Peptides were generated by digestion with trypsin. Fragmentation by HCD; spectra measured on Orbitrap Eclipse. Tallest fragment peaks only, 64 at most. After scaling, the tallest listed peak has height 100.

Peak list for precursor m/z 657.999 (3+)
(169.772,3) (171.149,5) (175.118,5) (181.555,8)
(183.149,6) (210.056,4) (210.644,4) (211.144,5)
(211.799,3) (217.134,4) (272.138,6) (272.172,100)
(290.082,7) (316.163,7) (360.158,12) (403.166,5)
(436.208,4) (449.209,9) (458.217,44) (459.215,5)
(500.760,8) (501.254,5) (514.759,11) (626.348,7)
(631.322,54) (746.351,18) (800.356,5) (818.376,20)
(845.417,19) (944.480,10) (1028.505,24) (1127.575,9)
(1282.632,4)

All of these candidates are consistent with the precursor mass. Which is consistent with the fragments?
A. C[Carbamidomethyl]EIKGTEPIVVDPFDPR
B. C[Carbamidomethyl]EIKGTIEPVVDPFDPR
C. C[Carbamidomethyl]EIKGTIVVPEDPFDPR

A, peptide C[Carbamidomethyl]EIKGTEPIVVDPFDPR. The counts of b and y ions that match are 14 for A, 12 for B and 7 for C.

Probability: 99%
Peak assignments: 175.118 y1, 183.149 internal PI-28, 211.144 internal PI, 272.172 y2, 290.082 b2, 316.163 y5^2+, 360.158 internal DPF, 403.166 b3, 449.209 b8-18^2+, 458.217 b8^2+, 514.759 b9^2+, 631.322 y5, 746.351 y6, 800.356 b7-18, 818.376 b7, 845.417 y7, 944.480 y8, 1028.505 b9, 1127.575 b10